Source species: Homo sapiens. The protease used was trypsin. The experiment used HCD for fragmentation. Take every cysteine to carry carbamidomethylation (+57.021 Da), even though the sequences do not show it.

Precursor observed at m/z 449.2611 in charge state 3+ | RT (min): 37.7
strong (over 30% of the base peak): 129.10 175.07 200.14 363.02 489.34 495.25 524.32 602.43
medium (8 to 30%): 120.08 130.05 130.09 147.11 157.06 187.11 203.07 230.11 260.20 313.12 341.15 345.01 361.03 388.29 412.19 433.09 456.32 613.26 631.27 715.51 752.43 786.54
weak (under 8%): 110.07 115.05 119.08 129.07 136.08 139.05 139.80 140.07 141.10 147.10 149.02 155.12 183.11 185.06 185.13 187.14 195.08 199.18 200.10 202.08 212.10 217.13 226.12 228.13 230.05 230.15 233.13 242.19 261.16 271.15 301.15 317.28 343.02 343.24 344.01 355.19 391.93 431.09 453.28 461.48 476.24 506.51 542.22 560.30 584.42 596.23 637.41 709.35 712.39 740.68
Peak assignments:
y1 147.11
y2 260.20
y3 388.29
y4 489.34
y5 602.43
y6 715.51
y7 786.54
b2 203.07
b6 631.27
y1-18 129.10
y1-17 130.09
y2-18 242.19
y5-18 584.42
b2-18 185.06
b3-18 313.12
b5-18 542.22
b6-18 613.26
a2 175.07
internal AI 185.13
internal QA 200.10
internal QT-18 212.10
internal QT 230.11
internal TK 230.15
internal TQA 301.15
internal LTK 343.24
internal ILTK 456.32
ID: DSQTQAILTKLK
Posterior probability: 99%
Not ruled out: -
Elemental formula: C58H104N16O20; Calculated monoisotopic mass: 1344.7613 Da; Intensity explained: 53%; Backbone bonds with an ion: 8 of 11; Protein: COP9 signalosome complex subunit 1 (GPS1, Q13098); Order taken from the database: D1-S2, Q3-Q5